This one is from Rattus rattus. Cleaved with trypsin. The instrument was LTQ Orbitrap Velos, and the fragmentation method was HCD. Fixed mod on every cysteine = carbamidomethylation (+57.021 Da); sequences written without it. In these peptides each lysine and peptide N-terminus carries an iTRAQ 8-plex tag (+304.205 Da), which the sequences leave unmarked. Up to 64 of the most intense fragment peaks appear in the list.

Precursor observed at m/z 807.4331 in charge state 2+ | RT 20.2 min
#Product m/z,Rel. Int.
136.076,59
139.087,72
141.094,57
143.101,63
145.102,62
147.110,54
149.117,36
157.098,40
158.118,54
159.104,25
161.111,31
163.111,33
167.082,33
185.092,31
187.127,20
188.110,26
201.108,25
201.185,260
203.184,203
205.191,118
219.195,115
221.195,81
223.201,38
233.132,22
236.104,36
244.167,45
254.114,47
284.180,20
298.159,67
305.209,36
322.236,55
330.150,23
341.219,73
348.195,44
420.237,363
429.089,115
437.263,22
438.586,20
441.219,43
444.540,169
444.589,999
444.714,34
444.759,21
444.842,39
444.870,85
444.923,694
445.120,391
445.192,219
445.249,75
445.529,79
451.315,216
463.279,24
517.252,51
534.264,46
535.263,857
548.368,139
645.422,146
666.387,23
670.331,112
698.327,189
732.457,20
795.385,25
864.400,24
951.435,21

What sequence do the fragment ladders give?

Precursor m/z = 807.4331, charge = 2+, neutral mass = 1612.852 Da.

y ladder from the C-terminus, baseline water + proton = 19.018:
y1 451.315: +432.297 = K(+304.21)
y2 548.368: +97.053 = P
y3 645.422: +97.054 = P
y4 732.457: +87.035 = S
End of the y ladder to MH+: 881.40 = residues not identified by this step

b series, N-terminal residue first, counted from a proton (1.007):
b1 420.237: +419.230 = D with the terminal +304.21
b2 535.263: +115.026 = D
b3 698.327: +163.064 = Y
b4 795.385: +97.058 = P

Across the two ladders, b 795.385 to the complement of y 732.457: 87.02 = S

The match is the peptide DDYPSSPPK. Its calculated mass is 1612.856 Da.

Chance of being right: 99%
Assignments:
ion	m/z
b2	535.26
b1	420.24
y1	451.32
b3	698.33
y3	645.42
y2	548.37
a3	670.33
immonium Y	136.08
b2-H2O	517.25
whole tag	305.21
b4	795.39
b5-H2O	864.40
b6-H2O	951.44
y4	732.46